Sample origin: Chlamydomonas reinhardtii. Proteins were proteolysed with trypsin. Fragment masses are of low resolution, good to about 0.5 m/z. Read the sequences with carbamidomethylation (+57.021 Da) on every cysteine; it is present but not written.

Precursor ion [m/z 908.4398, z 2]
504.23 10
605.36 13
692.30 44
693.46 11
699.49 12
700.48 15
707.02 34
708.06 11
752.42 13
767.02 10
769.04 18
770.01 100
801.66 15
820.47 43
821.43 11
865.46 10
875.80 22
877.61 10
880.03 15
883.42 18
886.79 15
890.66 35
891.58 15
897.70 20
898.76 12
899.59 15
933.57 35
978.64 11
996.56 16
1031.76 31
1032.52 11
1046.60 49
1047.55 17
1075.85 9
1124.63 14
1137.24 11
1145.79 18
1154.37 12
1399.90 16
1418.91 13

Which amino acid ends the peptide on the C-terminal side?
R = arginine.

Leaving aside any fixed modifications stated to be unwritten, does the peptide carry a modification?
None to report.

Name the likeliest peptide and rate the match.
GPGGEGSEVLLQSTSNQR [0.99]

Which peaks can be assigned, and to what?
1046.60 y9
692.30 y6
820.47 y7
933.57 y8
1145.79 y10
883.42 b10
1047.55 y9 13C
996.56 b11
880.03 y17++
899.59 precursor-H2O++
1124.63 b12
605.36 y5
752.42 b9-H2O
1418.91 y13
821.43 y7 13C
978.64 b11-H2O
693.46 y6 13C
865.46 b10-H2O
504.23 y4

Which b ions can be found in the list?
b10, b11 and b12.

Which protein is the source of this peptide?
SBP-type domain-containing protein (CHLRE_01g070932v5, A0A2K3E8I6), residues 137 to 154.

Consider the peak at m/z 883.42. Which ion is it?
The ion b10 accounts for m/z 883.42: the first 10 residues (GPGGEGSEVL), charge 1+.